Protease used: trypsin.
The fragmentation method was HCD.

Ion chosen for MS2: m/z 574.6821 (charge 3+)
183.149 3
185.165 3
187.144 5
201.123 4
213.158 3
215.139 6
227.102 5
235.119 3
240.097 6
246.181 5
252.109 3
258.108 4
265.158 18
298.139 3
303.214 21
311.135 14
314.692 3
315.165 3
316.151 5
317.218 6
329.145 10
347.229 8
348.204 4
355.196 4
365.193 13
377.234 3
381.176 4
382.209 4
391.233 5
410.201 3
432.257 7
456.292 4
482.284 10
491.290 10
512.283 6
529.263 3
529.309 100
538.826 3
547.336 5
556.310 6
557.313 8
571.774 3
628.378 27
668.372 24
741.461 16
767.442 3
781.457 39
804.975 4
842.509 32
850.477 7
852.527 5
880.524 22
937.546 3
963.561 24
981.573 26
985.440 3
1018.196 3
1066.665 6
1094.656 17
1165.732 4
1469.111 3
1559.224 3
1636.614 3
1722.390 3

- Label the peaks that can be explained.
  303.214 is y2; 432.257 is y3; 529.309 is y4; 265.158 is y4^2; 628.378 is y5; 314.692 is y5^2; 741.461 is y6; 842.509 is y7; 804.975 is y14^2; 201.123 is b2; 456.292 is b4; 668.372 is b6; 781.457 is b7; 391.233 is b7^2; 880.524 is b8; 981.573 is b9; 491.290 is b9^2; 1094.656 is b10; 512.283 is y4-NH3; 963.561 is b9-H2O; 482.284 is b9-H2O^2; 538.826 is b10-H2O^2; 852.527 is a8; 1066.665 is a10; 185.165 is int. LV-CO; 187.144 is int. TL-CO; 213.158 is int. LV; 215.139 is int. TL; 227.102 is int. PE; 355.196 is int. PEK

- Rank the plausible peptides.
  LSVRPDLVTLVPEKR - confident, 99%

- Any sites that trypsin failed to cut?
  1, located after K14.

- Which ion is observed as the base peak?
  The ion y4 gives the peak at m/z 529.309; it corresponds to the last 4 residues (PEKR), charge 1+.